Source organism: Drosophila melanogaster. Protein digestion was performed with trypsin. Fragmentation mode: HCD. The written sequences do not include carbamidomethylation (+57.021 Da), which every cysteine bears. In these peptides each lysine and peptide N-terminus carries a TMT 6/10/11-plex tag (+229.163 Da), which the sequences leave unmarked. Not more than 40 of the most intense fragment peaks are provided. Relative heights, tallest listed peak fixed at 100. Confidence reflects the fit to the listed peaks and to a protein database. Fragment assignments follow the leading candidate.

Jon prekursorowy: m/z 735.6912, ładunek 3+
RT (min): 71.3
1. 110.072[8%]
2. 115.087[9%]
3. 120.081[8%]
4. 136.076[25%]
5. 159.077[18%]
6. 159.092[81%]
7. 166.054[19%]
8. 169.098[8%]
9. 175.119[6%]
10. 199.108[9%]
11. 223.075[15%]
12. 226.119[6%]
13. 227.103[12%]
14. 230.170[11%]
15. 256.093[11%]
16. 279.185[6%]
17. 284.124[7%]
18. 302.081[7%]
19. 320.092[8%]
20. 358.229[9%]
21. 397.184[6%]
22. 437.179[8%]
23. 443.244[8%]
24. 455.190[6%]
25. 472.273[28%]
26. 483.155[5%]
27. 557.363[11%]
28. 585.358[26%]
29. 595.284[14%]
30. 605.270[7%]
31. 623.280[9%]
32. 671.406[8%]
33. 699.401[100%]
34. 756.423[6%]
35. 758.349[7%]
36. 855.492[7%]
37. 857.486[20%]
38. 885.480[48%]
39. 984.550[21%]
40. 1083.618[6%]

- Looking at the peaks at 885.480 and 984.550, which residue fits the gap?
  Between the peaks lies a gap of 99.070, matching valine (V), for which the residue mass is 99.068.

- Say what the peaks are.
  Imm-Y 136.076, y2-CH4SO 159.077, Imm-W 159.092, y1 166.054, internal PA 169.098, internal PE-CO 199.108, y2 223.075, internal GPA 226.119, internal PE 227.103, tag ion 230.170, internal PEG 284.124, y3-NH3 320.092, b1 358.229, internal PEGGGG 455.190, b2 472.273, y4-NH3 483.155, a3 557.363, b3 585.358, a4 671.406, b4 699.401, a5 857.486, b5 885.480, b6 984.550, b7 1083.618

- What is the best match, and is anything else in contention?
  QNINWVVPEGGGGPAYNGM(+15.99)
How sure: 99%